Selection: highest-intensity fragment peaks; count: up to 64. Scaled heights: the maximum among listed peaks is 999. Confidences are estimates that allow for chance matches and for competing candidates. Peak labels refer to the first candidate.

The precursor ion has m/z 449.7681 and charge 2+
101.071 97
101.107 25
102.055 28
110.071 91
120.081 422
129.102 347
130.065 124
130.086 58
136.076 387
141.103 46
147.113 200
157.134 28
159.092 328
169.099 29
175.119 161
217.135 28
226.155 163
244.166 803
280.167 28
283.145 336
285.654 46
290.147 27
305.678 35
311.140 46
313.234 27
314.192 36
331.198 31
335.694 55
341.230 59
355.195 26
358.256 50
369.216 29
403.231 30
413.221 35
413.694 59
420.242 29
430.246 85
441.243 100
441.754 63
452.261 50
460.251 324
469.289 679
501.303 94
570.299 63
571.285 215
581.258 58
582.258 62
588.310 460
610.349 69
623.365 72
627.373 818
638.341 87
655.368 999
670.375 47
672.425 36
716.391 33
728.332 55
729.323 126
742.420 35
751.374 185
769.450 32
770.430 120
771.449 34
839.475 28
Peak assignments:
147.113 → y1 +K
244.166 → y2 +P
430.246 → y3 +W
742.420 → y6 +ALQ
341.230 → b3 +RAL
469.289 → b4 +Q
655.368 → b5 +W
129.102 → y1-H2O
130.086 → y1-NH3
226.155 → y2-H2O
413.221 → y3-NH3
452.261 → b4-NH3
638.341 → b5-NH3
313.234 → a3
627.373 → a5
101.071 → imm Q
101.107 → imm K
159.092 → imm W
Proposed sequence: RALQWPK 0.99
Monoisotopic mass: 897.5185 Da | Share of listed intensity explained: 52% | Source protein: Glycosyl hydrolase family 32 domain protein (Celly_0406, F0RIB5) | Taxon: Cellulophaga lytica | Residues the ladder does not order: A2-L3

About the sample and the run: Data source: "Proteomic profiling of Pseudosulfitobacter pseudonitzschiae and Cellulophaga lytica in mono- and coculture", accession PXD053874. Species in the dataset: Cellulophaga lytica and Pseudosulfitobacter pseudonitzschiae. Experimental condition: material: cells from agar colonies; medium: RMAR agar (1.2% agar). Protein digestion was performed with trypsin. Recorded with HCD fragmentation (instrument: Orbitrap Exploris 480).